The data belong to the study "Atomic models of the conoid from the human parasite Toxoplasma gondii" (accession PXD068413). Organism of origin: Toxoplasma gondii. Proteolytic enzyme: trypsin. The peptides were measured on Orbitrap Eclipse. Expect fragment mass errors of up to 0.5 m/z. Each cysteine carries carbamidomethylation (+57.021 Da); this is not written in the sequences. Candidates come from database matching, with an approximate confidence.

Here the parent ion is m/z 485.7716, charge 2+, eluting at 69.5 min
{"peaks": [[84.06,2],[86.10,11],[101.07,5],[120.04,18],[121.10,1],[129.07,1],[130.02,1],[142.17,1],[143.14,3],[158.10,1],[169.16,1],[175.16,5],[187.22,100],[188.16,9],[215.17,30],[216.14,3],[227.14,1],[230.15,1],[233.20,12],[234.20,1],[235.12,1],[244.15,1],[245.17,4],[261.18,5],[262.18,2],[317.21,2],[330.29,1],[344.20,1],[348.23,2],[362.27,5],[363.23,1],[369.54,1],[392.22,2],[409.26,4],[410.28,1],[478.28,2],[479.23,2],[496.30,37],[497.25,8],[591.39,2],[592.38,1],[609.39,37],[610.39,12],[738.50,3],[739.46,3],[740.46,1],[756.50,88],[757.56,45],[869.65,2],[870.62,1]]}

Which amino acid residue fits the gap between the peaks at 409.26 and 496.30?
The gap comes to 87.04. The residue that fits is serine (S), residue mass 87.03.

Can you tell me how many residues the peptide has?
Number of residues: 8.

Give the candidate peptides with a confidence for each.
TLFLSFSR
ID confidence: very high, 99%

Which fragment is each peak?
86.10 = Imm-L/I; 120.04 = Imm-F; 175.16 = y1; 187.22 = a2; 215.17 = b2; 245.17 = y2-NH3; 262.18 = y2; 362.27 = b3; 363.23 = b3 M+1; 392.22 = y3-NH3; 409.26 = y3; 410.28 = y3 M+1; 496.30 = y4; 497.25 = y4 M+1; 591.39 = y5-H2O; 609.39 = y5; 610.39 = y5 M+1; 738.50 = y6-H2O; 756.50 = y6; 757.56 = y6 M+1

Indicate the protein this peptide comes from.
Myosin H (TGME49_243250, A0A125YQD4), residues 784 to 791.

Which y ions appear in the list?
y1, y2, y3, y4, y5 and y6.

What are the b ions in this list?
b2 and b3.